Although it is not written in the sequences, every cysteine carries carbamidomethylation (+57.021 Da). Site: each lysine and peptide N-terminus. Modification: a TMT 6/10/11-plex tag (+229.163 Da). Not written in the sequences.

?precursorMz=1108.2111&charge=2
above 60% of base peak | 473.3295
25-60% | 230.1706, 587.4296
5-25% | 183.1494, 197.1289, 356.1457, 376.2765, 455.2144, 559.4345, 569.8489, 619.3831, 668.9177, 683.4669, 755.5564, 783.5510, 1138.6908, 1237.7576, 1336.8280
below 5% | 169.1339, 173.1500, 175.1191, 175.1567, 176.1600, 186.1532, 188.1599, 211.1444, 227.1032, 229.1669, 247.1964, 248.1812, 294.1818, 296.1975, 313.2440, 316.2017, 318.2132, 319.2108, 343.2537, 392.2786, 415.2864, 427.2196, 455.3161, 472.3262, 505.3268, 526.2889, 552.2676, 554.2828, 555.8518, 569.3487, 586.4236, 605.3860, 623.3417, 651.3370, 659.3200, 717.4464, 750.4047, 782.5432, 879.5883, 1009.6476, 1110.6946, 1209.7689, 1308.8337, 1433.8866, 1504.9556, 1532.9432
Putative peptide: KPVPEEVVPVPIPK (prob. 99%)
Mods: only the fixed ones; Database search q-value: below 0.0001; Precursor neutral mass: 2214.408 Da
Matched peaks:
ion	m/z
y1+	376.2765
y2+	473.3295
y4+	683.4669
y5+	782.5432
y6+	879.5883
b1+	587.4296
b3+	783.5510
b5+	1009.6476
b6+	1138.6908
b7+	1237.7576
b7++	619.3831
b8+	1336.8280
b8++	668.9177
b9+	1433.8866
b9++	717.4464
b10+	1532.9432
y2-H2O+	455.3161
a1+	559.4345
a3+	755.5564
a6+	1110.6946
a7+	1209.7689
a8+	1308.8337
a10+	1504.9556
int PV-CO	169.1339
int PI-CO	183.1494
int PV	197.1289
int PI	211.1444
int PE	227.1032
int PVP	294.1818
int VVP	296.1975
int PEE	356.1457
int VPEE	455.2144
int PVPEE	552.2676
int PEEVV	554.2828
int PVPEEV	651.3370
whole tag	230.1706

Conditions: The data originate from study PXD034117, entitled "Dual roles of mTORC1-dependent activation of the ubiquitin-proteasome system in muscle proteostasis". Sample organism: Mus musculus. The sample: material: skeletal muscle. Proteins were cut into peptides with trypsin. The instrument in this experiment was Q Exactive HF.